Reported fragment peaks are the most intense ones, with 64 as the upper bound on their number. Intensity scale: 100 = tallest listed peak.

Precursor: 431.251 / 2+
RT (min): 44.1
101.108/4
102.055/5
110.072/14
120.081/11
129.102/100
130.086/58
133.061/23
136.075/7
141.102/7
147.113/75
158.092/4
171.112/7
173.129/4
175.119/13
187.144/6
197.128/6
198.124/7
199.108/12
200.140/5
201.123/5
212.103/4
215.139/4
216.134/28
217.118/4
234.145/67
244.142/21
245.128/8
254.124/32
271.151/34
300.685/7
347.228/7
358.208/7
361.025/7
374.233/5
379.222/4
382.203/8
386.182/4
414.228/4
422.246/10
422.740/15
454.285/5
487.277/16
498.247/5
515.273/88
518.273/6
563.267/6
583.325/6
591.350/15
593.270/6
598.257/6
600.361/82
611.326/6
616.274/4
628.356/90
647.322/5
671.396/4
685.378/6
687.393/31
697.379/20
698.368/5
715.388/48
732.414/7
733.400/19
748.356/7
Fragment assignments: 147.113 [y1 +K], 234.145 [y2 +S], 347.228 [y3 +L], 591.350 [y5 +PF], 374.233 [y6 2+ +R], 271.151 [b2 +NR], 515.273 [b4 +PF], 628.356 [b5 +L], 715.388 [b6 +S], 129.102 [y1-H2O], 130.086 [y1-NH3], 216.134 [y2-H2O], 217.118 [y2-NH3], 254.124 [b2-NH3], 498.247 [b4-NH3], 611.326 [b5-NH3], 697.379 [b6-H2O], 698.368 [b6-NH3], 487.277 [a4], 600.361 [a5], 687.393 [a6], 422.246 [precursor-H2O 2+], 422.740 [precursor-NH3 2+], 173.129 [int LS-CO], 201.123 [int LS], 245.128 [int PF], 101.108 [imm K], 120.081 [imm F]
Peptide call: NRPFLSK
P(correct): 0.98
Modified residues: none
Formula: C39H64N12O10
Calculated mass: 860.4868 Da
Share of listed intensity explained: 76%
From protein: Neurotrimin (Ntm, Q99PJ0)
Residues: 273-279
Precursor neutral mass: 860.487 Da
Specificity: one end was not made by the enzyme

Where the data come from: Sample species: Mus musculus. Recorded for this sample: genotype: wild type; material: forebrain; extract: integral membrane fraction (carbonate-extracted); time: adult. Proteins were proteolysed with trypsin.